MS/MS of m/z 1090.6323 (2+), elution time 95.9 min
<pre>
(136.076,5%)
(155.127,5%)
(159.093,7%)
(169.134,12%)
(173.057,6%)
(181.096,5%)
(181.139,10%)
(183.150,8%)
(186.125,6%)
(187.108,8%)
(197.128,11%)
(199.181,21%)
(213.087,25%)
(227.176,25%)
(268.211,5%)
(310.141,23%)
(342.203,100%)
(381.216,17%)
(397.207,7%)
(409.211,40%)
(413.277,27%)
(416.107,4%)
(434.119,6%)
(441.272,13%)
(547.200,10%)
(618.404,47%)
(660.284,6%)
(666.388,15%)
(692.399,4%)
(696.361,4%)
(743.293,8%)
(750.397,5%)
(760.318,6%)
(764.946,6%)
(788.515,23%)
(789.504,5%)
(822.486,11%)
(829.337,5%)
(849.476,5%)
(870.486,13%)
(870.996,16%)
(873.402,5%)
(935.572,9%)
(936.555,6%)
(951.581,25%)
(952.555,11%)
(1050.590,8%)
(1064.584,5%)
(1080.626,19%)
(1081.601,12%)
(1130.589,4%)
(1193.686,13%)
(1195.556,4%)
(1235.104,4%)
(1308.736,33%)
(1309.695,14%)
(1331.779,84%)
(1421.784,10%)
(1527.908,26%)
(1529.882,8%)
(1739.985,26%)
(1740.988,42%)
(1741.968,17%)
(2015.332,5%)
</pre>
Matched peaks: 155.127 is y1 +K[Label:13C(6)15N(2)]; 268.211 is y2 +L; 822.486 is y7; 935.572 is y8 +L; 1050.590 is y9 +D; 1331.779 is y12 +PAL; 666.388 is y12^2+; 1527.908 is y14 +PV; 1739.985 is y16 +PD; 870.486 is y16^2+; 227.176 is b2 +LI; 342.203 is b3 +D; 441.272 is b4 +V; 750.397 is b7 +PDP; 849.476 is b8 +V; 199.181 is a2; 413.277 is a4; 1081.601 is precursor-H2O^2+; 310.141 is int PDP; 397.207 is int PALD; 409.211 is int VPDP; 1740.988 is y16 13C
Ranking:
- LIDVPDPVPALDLGQQLQLK[Label:13C(6)15N(2)]: very high, 99%
Modifications: a heavy SILAC label on K20; Monoisotopic mass: 2179.2344 Da; Intensity explained: 53%; Cleavages seen: 11 of 19; From protein: Homeobox protein cut-like 1 (CUX1, P39880)

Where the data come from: The sample originates from Homo sapiens. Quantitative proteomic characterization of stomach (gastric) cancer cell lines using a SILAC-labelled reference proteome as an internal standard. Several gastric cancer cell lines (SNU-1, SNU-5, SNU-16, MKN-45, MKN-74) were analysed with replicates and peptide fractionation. Cleavage enzyme: trypsin. The fragmentation method was HCD, and the measurements were made on Q Exactive.